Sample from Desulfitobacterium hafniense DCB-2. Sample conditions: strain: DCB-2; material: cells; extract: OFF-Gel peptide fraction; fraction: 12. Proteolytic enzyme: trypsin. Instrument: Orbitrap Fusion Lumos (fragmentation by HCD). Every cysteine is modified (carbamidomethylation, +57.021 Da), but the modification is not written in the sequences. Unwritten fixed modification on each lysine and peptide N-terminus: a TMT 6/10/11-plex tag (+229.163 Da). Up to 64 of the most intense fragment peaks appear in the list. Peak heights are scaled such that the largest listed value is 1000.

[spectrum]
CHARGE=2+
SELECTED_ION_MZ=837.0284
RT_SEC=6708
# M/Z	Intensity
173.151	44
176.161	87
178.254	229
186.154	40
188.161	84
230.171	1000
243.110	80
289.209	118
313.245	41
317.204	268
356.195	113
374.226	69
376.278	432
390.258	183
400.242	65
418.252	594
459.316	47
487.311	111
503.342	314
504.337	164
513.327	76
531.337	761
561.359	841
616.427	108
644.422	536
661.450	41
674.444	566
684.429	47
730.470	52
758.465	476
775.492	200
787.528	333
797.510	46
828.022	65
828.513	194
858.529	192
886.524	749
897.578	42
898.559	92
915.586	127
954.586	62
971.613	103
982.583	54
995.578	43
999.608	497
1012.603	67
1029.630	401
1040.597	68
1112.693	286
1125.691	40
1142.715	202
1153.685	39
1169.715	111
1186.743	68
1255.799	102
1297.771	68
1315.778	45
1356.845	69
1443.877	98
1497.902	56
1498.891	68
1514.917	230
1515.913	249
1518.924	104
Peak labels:
mz,ion
230.171,cleaved tag
243.110,internal-NQ
289.209,a1
317.204,b1
356.195,internal-LNQ
376.278,y1
390.258,a2
400.242,b2-H2O
418.252,b2
487.311,y2-NH3
503.342,a3
504.337,y2
513.327,b3-H2O
531.337,b3
561.359,y3
616.427,a4
644.422,b4
674.444,y4
730.470,a5
758.465,b5
787.528,y5
828.022,prec-H2O++
828.513,prec-NH3++
858.529,a6
886.524,b6
898.559,y6-NH3
915.586,y6
971.613,a7
982.583,b7-NH3
999.608,b7
1012.603,y7-NH3
1029.630,y7
1112.693,b8
1125.691,y8-NH3
1142.715,y8
1169.715,b9
1255.799,y9
1297.771,b10
1356.845,y10
Sequence: STLLNQLLGQK (confidence 99%)
Mods: only the fixed ones
Molecular formula: C69[13C]8H135N17[15N]2O21
Intensity explained: 83%
Bonds covered: 10 of 10
From protein: GTPase Era (era, B8FUL0)
Stretches of unproven order: none